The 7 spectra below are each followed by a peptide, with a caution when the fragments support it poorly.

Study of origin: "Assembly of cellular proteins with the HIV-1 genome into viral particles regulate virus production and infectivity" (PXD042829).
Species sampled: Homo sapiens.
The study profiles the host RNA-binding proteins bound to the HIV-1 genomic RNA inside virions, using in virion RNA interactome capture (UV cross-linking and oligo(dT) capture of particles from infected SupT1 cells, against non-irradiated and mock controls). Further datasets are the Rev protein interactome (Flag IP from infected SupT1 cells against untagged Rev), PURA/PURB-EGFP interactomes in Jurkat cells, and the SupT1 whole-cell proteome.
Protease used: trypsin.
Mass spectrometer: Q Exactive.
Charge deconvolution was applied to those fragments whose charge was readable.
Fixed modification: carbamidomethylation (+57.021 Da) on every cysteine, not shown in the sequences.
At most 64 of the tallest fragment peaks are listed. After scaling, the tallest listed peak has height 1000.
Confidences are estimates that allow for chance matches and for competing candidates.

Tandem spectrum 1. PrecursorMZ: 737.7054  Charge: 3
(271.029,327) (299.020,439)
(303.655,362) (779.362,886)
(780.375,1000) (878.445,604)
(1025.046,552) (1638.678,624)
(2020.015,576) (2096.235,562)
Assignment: no peptide assigned

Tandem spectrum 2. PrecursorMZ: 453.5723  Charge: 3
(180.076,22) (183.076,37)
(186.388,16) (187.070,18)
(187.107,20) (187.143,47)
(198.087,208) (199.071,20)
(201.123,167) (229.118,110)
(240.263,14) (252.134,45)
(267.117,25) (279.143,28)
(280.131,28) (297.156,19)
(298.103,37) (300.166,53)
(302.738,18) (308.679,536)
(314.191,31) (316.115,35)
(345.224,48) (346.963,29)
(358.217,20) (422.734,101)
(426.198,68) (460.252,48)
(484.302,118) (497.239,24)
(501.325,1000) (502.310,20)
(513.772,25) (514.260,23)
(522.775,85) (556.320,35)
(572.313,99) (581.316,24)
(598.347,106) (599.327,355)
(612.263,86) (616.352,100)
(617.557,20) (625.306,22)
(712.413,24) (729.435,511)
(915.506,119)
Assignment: QSVEADIN(+0.98)GLRR
Estimated confidence: probable
Modified residues: deamidation on N8 | Elemental formula: C55H95N19O21 | Calculated mass: 1357.6950 Da | Backbone bonds with an ion: 7 of 11
Fragment annotation: 187.070 = internal AD, 187.107 = internal SV, 198.087 = b2-H2O, 199.071 = b2-NH3, 201.123 = internal VE-CO, 229.118 = internal VE, 297.156 = b3-H2O, 298.103 = internal EAD-H2O, 300.166 = y5-NH3^2+, 308.679 = y5^2+, 314.191 = y2-NH3, 316.115 = internal EAD, 422.734 = y7^2+, 426.198 = b4-H2O, 484.302 = y4-NH3, 497.239 = b5-H2O, 501.325 = y4, 513.772 = y9-H2O^2+, 514.260 = y9-NH3^2+, 522.775 = y9^2+, 572.313 = y10^2+, 599.327 = y5-NH3, 612.263 = b6-H2O, 616.352 = y5, 712.413 = y6-NH3, 729.435 = y6, 915.506 = y8

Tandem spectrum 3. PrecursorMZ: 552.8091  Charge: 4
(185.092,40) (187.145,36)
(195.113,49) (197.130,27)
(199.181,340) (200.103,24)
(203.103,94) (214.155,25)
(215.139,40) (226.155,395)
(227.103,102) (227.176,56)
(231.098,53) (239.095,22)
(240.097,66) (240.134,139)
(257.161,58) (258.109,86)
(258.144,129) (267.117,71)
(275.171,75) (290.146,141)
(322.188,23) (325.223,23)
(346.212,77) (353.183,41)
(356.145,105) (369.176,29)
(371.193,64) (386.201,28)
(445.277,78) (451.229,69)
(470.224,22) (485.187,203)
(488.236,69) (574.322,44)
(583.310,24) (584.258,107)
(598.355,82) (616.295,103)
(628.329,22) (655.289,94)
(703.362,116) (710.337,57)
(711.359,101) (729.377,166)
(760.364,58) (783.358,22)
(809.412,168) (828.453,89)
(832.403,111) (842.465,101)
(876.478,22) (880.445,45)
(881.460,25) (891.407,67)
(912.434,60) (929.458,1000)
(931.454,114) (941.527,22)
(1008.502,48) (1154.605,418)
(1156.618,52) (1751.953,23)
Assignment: ILTEKEQIVPKPEEEVAQK
Estimated confidence: confident
Modified residues: none | Elemental formula: C98H166N24O33 | Calculated mass: 2207.2049 Da | Backbone bonds with an ion: 11 of 18 | Cleavage: one end was not made by the enzyme
Fragment annotation: 187.145 = internal LT-CO, 197.130 = internal VP, 199.181 = a2, 200.103 = internal AQ, 203.103 = internal TE-CO, 215.139 = internal LT, 226.155 = internal PK, 227.103 = internal PE, 227.176 = b2, 231.098 = internal TE, 240.097 = internal EQ-H2O, 257.161 = y2-H2O, 258.109 = internal EQ, 258.144 = y2-NH3, 275.171 = y2, 325.223 = internal VPK, 346.212 = y3, 353.183 = internal EQI-H2O, 356.145 = internal PEE, 371.193 = internal EQI, 386.201 = internal KEQ, 445.277 = y4, 485.187 = internal PEEE, 488.236 = internal TEKE, 574.322 = y5, 584.258 = internal PEEEV, 655.289 = internal PEEEVA, 703.362 = y6, 710.337 = internal PKPEEE, 832.403 = y7, 842.465 = b7, 876.478 = y15^2+, 912.434 = y8-NH3, 929.458 = y8, 1154.605 = y10, 1751.953 = y15

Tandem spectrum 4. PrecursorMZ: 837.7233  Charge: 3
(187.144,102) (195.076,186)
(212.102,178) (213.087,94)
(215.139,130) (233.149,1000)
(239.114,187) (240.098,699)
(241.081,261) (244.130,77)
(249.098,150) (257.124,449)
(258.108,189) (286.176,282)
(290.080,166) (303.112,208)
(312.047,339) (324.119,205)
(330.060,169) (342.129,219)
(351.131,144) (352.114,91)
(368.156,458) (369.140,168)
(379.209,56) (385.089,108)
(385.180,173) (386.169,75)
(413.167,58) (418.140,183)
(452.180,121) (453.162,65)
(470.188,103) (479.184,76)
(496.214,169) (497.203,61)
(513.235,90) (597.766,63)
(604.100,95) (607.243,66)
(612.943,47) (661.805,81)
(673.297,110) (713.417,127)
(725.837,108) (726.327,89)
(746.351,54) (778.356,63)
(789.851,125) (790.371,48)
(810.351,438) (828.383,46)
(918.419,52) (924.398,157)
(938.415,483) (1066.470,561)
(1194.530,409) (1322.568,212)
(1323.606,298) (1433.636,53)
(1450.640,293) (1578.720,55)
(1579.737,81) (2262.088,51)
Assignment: AACEQLHQQQQQQQEETAAATL
Estimated confidence: confident
Modified residues: only the fixed ones | Elemental formula: C101H163N33O40S | Calculated mass: 2510.1456 Da | Backbone bonds with an ion: 11 of 21 | Cleavage: one end was not made by the enzyme
Fragment annotation: 215.139 = y2-H2O, 233.149 = y2, 244.130 = internal TAA, 286.176 = y3-H2O, 303.112 = b3, 368.156 = internal QQE-H2O, 379.209 = internal QLH, 385.180 = internal QQQ, 386.169 = internal QQE, 418.140 = internal CEQ, 597.766 = b10^2+, 661.805 = b11^2+, 673.297 = b6, 725.837 = b12^2+, 789.851 = b13^2+, 810.351 = b7, 918.419 = b15^2+, 938.415 = b8, 1066.470 = b9, 1194.530 = b10, 1322.568 = b11, 1433.636 = b12-NH3, 1450.640 = b12, 1578.720 = b13, 1579.737 = b13 isotope

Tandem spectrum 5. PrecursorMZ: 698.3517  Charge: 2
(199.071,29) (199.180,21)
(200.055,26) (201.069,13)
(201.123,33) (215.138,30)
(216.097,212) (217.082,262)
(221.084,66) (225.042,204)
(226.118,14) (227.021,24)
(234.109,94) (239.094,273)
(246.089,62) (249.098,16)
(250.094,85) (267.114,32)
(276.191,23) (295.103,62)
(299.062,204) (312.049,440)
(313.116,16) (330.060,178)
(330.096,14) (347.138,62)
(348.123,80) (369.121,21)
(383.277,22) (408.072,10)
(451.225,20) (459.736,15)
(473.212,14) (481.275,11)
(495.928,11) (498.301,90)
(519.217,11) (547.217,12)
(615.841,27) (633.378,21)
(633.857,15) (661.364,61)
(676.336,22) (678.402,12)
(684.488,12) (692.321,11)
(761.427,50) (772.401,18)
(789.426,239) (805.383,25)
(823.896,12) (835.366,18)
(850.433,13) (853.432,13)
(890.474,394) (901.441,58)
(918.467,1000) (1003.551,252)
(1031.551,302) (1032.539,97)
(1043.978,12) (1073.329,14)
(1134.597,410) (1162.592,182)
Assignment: LLRDYQELMNT
Estimated confidence: confident
Modified residues: none | Elemental formula: C60H98N16O20S | Calculated mass: 1394.6864 Da | Backbone bonds with an ion: 7 of 10 | Cleavage: one end was not made by the enzyme
Fragment annotation: 199.180 = a2, 216.097 = y2-H2O, 217.082 = y2-NH3, 234.109 = y2, 246.089 = internal MN, 347.138 = y3-H2O, 348.123 = y3-NH3, 383.277 = b3, 451.225 = b7-NH3^2+, 459.736 = b7^2+, 481.275 = b4-NH3, 498.301 = b4, 661.364 = b5, 761.427 = a6, 772.401 = b6-NH3, 789.426 = b6, 890.474 = a7, 901.441 = b7-NH3, 918.467 = b7, 1003.551 = a8, 1031.551 = b8, 1134.597 = a9, 1162.592 = b9

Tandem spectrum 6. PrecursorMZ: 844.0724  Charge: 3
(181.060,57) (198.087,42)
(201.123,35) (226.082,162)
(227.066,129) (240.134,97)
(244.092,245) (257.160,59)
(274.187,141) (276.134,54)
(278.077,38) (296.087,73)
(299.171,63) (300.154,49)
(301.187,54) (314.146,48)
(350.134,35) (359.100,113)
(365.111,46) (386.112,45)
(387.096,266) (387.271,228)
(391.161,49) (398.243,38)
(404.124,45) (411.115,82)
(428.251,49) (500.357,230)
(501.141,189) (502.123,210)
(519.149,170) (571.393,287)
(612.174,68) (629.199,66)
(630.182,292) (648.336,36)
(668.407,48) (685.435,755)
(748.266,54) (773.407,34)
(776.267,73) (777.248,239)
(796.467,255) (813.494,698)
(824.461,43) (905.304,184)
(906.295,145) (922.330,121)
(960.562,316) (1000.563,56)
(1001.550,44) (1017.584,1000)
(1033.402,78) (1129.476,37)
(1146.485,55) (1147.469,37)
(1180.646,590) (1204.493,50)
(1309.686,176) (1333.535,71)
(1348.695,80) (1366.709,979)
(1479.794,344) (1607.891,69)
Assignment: QN(+0.98)CDQFEKLGEYGFQNALIVR
Estimated confidence: confident
Modified residues: deamidation on N2 | Elemental formula: C111H168N30O36S | Calculated mass: 2529.1958 Da | Backbone bonds with an ion: 16 of 20
Fragment annotation: 226.082 = b2-H2O, 227.066 = b2-NH3, 244.092 = b2, 257.160 = y2-NH3, 274.187 = y2, 276.134 = internal QF, 299.171 = internal NAL, 300.154 = internal LGE, 314.146 = internal QNA, 350.134 = internal GEY, 386.112 = b3-H2O, 387.096 = b3-NH3, 387.271 = y3, 391.161 = internal DQF, 404.124 = b3, 428.251 = internal EKLG, 500.357 = y4, 501.141 = b4-H2O, 502.123 = b4-NH3, 519.149 = b4, 571.393 = y5, 629.199 = b5-H2O, 630.182 = b5-NH3, 668.407 = y6-NH3, 685.435 = y6, 776.267 = b6-H2O, 777.248 = b6-NH3, 796.467 = y7-NH3, 813.494 = y7, 905.304 = b7-H2O, 906.295 = b7-NH3, 960.562 = y8, 1000.563 = y9-NH3, 1017.584 = y9, 1033.402 = b8-H2O, 1146.485 = b9-H2O, 1147.469 = b9-NH3, 1180.646 = y10, 1204.493 = b10-NH3, 1309.686 = y11, 1333.535 = b11-NH3, 1348.695 = y12-H2O, 1366.709 = y12, 1479.794 = y13, 1607.891 = y14

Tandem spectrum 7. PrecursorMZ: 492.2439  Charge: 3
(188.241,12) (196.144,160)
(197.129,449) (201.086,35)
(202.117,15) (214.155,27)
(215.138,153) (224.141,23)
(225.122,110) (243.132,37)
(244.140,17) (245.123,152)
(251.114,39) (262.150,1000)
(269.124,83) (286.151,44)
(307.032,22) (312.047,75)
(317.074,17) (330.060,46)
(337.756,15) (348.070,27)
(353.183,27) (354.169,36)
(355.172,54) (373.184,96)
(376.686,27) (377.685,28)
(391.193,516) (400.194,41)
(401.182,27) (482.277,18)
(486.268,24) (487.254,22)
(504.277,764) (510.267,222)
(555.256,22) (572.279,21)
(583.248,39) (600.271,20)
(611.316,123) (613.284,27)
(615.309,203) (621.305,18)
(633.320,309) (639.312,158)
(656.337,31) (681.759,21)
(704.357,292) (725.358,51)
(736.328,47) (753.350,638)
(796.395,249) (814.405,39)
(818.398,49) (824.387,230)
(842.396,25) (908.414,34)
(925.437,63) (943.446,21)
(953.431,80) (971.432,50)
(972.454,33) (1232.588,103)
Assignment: Q(+0.98)LERENAELESR
Estimated confidence: likely
Runners-up: QLER(+0.98)ENAELESR (unlikely); QLEREN(+0.98)AELESR (unlikely)
The fragments leave the site open.
Fragment annotation (first sequence): 201.086 = internal AE, 215.138 = a2, 225.122 = b2-H2O, 243.132 = b2, 244.140 = y2-H2O, 245.123 = y2-NH3, 262.150 = y2, 286.151 = internal ER, 354.169 = b3-H2O, 373.184 = y3-H2O, 391.193 = y3, 400.194 = internal REN, 486.268 = y4-H2O, 487.254 = y4-NH3, 504.277 = y4, 510.267 = b4-H2O, 615.309 = y5-H2O, 633.320 = y5, 639.312 = b5-H2O, 704.357 = y6, 753.350 = b6-H2O, 814.405 = a7, 818.398 = y7, 824.387 = b7-H2O, 842.396 = b7, 953.431 = b8-H2O, 1232.588 = y10